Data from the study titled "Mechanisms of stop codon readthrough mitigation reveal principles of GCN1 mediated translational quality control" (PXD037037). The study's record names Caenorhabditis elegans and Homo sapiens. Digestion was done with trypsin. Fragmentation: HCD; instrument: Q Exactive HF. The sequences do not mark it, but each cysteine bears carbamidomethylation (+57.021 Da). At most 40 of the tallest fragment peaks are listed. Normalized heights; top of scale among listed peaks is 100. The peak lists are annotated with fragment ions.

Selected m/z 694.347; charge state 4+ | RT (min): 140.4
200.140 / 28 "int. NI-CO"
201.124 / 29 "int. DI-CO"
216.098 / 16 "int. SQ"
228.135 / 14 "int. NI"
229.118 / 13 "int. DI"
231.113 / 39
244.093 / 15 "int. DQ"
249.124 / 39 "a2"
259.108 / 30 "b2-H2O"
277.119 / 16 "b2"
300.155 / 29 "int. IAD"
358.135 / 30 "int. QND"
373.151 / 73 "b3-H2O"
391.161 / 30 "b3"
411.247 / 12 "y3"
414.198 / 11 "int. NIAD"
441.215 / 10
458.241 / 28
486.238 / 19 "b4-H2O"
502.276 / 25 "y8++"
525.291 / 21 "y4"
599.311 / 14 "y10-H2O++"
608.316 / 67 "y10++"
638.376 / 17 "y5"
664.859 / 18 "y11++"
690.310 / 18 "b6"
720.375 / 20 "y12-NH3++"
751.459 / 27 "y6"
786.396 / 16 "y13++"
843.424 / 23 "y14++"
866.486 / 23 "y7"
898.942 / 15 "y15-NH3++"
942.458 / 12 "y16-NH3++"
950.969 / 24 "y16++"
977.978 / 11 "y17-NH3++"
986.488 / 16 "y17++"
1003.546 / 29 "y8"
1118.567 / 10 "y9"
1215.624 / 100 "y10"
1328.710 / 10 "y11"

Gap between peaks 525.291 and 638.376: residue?
The gap amounts to 113.085; the matching residue is leucine or isoleucine (L/I) at residue mass 113.084.

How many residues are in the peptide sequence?
The peptide has 24 residues.

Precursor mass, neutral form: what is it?
2773.359 Da, i.e. (m/z − 1.00728) × 4.

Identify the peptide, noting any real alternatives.
EFNIADIASQNDQLPDHDLLNHVR
ID confidence: confident

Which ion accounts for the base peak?
Assignment for m/z 1215.624: y10, i.e. the last 10 residues (PDHDLLNHVR), charge 1+.

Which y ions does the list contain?
y3, y4, y5, y6, y7, y8, y9, y10, y11, y13, y14, y16 and y17.

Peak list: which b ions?
b2, b3 and b6.